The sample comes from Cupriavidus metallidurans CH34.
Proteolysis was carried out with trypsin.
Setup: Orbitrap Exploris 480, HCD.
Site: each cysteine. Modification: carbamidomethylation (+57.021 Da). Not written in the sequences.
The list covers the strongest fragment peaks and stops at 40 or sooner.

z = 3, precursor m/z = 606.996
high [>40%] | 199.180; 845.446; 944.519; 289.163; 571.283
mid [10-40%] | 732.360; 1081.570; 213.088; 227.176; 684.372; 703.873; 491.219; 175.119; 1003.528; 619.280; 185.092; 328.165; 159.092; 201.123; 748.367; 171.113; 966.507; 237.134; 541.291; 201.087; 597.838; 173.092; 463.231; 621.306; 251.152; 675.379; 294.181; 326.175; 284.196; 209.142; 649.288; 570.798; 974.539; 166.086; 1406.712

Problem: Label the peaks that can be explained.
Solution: 171.11 int(LG), 175.12 y1, 185.09 int(PD-CO), 199.18 a2, 209.14 int(HV-CO), 213.09 int(PD), 227.18 b2, 237.13 int(HV), 251.15 int(LH), 284.20 b3, 289.16 y2, 463.23 int(PDLH), 491.22 y4, 541.29 y9(2+), 597.84 y10(2+), 619.28 y5, 675.38 int(PDLHVL), 703.87 y12(2+), 732.36 y6, 845.45 y7, 944.52 y8, 974.54 b9, 1081.57 y9

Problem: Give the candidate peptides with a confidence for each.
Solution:
1. LLGEPDLHVLLQSDNR	very strong

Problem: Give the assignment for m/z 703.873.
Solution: m/z 703.873 is labelled y12(2+), which refers to the last 12 residues (PDLHVLLQSDNR), charge 2+.

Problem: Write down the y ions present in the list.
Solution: y1, y2, y4, y5, y6, y7, y8, y9, y10 and y12.